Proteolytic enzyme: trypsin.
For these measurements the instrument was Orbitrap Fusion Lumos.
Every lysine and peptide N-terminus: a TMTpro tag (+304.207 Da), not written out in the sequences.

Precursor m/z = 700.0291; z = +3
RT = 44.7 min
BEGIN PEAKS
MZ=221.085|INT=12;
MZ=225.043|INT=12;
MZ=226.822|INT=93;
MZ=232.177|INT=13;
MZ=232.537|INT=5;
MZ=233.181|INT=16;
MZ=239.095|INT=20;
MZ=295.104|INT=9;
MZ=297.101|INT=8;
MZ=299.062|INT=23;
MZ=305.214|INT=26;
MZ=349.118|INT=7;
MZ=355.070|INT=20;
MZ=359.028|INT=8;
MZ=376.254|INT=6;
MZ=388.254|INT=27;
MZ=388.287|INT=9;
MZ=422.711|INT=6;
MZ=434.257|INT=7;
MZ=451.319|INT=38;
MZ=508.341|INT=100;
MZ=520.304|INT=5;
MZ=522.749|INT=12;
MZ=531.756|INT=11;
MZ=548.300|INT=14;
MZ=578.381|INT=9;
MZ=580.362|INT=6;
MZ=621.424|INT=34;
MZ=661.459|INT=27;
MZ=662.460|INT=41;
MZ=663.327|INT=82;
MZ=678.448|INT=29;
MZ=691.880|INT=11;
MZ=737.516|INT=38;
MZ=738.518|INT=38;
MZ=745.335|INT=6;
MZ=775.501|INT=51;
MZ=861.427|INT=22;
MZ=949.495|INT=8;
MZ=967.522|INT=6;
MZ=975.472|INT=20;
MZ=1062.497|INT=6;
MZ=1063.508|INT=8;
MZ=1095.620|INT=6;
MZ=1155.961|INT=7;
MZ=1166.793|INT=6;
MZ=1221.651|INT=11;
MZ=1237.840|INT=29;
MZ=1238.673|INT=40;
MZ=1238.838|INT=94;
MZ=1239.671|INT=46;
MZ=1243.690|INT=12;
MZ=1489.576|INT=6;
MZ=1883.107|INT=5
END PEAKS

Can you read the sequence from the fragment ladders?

Neutral mass 2097.065 Da (precursor m/z 700.0291, 3+).

We read the y series from the C-terminus, starting from water plus a proton (19.018):
y1 451.319: +432.301 = K(+304.21)
y2 508.341: +57.022 = G
y3 621.424: +113.083 = L/I
y4 678.448: +57.024 = G
y5 775.501: +97.053 = P
Delta (MH+ - last y): 1322.57 = an unassigned stretch

b series, read from the N-terminus, starting from a proton (1.007):
b1 434.257: +433.250 = E with the terminal +304.21
b2 548.300: +114.043 = N
b3 663.327: +115.027 = D
b5 861.427: +198.100 = possibly P + T
b6 975.472: +114.045 = N
b7 1062.497: +87.025 = S

Between the cleavages of b 1062.497 and y 775.501, by the precursor mass: 261.08 = possibly M(+15.99) + N

That gives END(198.100 Da)NS(261.08 Da)PGLGK; these steps do not settle the rest. L stands for leucine or isoleucine, which have the same mass.

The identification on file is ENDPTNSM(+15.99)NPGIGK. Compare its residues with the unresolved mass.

198.100 Da is PT, whose residues add up to 198.100.
261.08 Da is M(+15.99)N, whose residues add up to 261.078.
Whole peptide: calculated 2097.066 Da, measured 2097.065.

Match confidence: confident
Annotated peaks: 451.319 y1+; 508.341 y2+; 621.424 y3+; 678.448 y4+; 775.501 y5+; 388.254 y5++; 434.257 b1+; 548.300 b2+; 663.327 b3+; 861.427 b5+; 975.472 b6+; 1062.497 b7+; 520.304 a2+; 349.118 int. NSM(+15.99); 305.214 tag ion